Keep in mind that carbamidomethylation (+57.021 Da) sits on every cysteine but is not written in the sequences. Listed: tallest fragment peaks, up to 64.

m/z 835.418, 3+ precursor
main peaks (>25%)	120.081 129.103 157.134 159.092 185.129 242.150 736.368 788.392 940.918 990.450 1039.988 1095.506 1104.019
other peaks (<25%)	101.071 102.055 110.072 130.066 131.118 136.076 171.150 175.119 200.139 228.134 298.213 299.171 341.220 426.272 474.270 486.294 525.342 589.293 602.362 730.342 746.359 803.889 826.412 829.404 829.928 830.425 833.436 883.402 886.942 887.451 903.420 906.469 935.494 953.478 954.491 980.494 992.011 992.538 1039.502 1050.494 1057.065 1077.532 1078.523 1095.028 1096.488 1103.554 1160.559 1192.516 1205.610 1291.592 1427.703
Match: ALIQVVNCN(deam)GERVFDGELQEGR [tentative]; or ALIQVVN(deam)CNGERVFDGELQEGR [tentative]
The site of the modification is ambiguous.
Fragment ions (first sequence): 101.07 (immonium Q) | 102.06 (immonium E) | 120.08 (immonium F) | 157.13 (a2) | 175.12 (y1) | 185.13 (b2) | 200.14 (QV-CO internal) | 228.13 (QV internal) | 242.15 (IQ internal) | 298.21 (b3) | 341.22 (IQV internal) | 426.27 (b4) | 525.34 (b5) | 746.36 (y13++) | 788.39 (y7) | 803.89 (y14++) | 829.40 (p-H2O+++) | 903.42 (y8) | 940.92 (y16++) | 990.45 (y17++) | 1039.99 (y18++) | 1050.49 (y9) | 1095.51 (y19-NH3++) | 1104.02 (y19++) | 1160.56 (y20++)

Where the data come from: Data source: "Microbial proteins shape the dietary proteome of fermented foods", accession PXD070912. The sample: material: tempeh; extract: SDS lysate, S-Trap tryptic peptides. Enzyme used for proteolysis: trypsin. The spectra come from Orbitrap Exploris 480, and fragmentation was by HCD.